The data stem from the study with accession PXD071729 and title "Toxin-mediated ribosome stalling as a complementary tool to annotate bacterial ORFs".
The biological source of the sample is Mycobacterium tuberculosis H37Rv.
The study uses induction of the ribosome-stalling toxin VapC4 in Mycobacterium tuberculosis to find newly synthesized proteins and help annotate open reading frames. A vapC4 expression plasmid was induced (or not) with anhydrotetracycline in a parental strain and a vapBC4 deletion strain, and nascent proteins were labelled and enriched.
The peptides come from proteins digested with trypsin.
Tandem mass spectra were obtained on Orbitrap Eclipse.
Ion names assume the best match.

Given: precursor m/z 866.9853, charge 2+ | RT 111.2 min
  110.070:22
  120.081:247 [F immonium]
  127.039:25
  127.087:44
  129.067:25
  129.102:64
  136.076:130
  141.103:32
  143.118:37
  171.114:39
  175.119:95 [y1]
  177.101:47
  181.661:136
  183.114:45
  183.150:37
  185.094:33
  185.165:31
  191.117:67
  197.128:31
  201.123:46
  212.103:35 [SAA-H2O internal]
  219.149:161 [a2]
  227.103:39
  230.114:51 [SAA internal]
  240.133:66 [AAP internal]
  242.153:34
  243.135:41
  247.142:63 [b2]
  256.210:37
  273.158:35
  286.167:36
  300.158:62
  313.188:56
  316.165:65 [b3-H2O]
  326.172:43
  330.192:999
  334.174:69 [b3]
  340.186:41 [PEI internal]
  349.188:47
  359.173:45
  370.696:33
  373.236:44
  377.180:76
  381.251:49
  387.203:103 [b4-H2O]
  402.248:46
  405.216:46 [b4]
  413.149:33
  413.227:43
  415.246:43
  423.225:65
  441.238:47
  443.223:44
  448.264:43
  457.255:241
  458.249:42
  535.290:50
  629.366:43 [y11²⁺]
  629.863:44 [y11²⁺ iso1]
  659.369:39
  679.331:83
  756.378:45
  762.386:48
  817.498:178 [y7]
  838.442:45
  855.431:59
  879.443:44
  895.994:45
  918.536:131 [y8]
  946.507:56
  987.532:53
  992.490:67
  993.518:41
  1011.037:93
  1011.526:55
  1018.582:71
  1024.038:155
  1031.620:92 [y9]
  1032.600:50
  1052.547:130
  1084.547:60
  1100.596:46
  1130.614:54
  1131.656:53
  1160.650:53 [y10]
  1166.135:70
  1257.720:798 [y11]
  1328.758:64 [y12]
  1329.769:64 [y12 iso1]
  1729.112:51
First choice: FVSAAPEITPFALTLR
Probability: 99%
Elemental formula: C82H129N19O22; Precursor error: +0.1 ppm; Bonds covered: 9 of 15; From protein: Dihydrolipoyllysine-residue acyltransferase component of branched-chain alpha-ketoacid dehydrogenase complex (bkdC, O06159); Location: 209-224; Precursor neutral mass: 1731.956 Da; Residues the ladder does not order: F1-V2, P10-L15